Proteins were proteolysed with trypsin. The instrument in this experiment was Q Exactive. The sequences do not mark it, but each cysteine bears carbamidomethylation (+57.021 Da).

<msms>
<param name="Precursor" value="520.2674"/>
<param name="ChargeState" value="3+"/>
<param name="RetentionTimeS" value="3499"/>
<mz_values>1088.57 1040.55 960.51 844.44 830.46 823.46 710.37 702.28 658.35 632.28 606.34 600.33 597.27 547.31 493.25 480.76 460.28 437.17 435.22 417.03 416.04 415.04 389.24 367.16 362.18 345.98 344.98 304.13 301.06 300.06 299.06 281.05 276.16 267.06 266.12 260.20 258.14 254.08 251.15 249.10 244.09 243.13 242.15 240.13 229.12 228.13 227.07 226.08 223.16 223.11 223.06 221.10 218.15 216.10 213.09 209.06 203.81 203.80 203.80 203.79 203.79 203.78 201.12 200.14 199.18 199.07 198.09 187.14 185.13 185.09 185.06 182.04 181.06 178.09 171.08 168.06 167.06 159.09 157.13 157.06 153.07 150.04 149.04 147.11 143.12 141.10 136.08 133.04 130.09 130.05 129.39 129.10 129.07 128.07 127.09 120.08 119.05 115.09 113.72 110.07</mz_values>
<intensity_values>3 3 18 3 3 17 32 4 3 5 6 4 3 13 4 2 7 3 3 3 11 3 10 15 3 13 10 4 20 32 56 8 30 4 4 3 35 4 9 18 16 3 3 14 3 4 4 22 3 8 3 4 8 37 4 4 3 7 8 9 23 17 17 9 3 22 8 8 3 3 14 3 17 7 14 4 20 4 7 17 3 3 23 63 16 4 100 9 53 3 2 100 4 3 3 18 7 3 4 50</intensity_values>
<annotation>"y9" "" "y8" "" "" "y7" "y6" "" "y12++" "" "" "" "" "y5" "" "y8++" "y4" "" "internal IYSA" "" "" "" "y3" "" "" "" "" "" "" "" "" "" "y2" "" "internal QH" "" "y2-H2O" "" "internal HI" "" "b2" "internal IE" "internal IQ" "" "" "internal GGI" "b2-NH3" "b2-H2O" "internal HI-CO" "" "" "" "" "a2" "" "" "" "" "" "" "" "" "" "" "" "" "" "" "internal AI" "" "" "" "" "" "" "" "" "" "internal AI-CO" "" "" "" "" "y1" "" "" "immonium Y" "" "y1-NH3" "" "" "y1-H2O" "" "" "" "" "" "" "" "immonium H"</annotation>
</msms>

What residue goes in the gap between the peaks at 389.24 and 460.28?
Observed 71.04, residue mass 71.04, matched to alanine (A).

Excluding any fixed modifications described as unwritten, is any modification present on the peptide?
No, there is none to report.

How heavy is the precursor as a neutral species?
1557.780 Da [(m/z − 1.00728) × 3].

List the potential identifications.
NEGGIQHIYSAIEK [0.99]

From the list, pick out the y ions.
y1, y2, y3, y4, y5, y6, y7, y8, y9 and y12.

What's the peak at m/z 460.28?
The signal at m/z 460.28 is annotated y4: the last 4 residues (AIEK), charge 1+.